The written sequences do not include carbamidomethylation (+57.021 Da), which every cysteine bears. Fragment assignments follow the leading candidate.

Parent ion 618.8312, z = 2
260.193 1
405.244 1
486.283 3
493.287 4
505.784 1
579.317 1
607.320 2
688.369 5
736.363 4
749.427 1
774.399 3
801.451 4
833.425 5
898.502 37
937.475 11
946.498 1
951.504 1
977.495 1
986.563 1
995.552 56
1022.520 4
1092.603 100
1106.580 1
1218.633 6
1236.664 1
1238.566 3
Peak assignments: {"260.193": "y2", "405.244": "int. PPPL", "486.283": "y4", "607.320": "int. PPPLAM", "688.369": "y6", "801.451": "y7", "898.502": "y8", "995.552": "y9", "1092.603": "y10", "1236.664": "p"}
Interpretation: GSPPPLAMPELK
Est. probability: 99%
Modified residues: none; Precursor mass error: -8.5 ppm; Matched intensity: 81%; Backbone bonds with an ion: 7 of 11; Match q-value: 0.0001; Taxon: Periconia digitata; Measured neutral mass: 1235.648 Da

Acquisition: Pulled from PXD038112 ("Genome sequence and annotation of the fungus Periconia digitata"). The sample material stems from Periconia digitata. Experimental condition: strain: Y3 (CNCM I-4278); material: mycelium. The proteins had been digested by trypsin. MS/MS acquired on timsTOF Pro.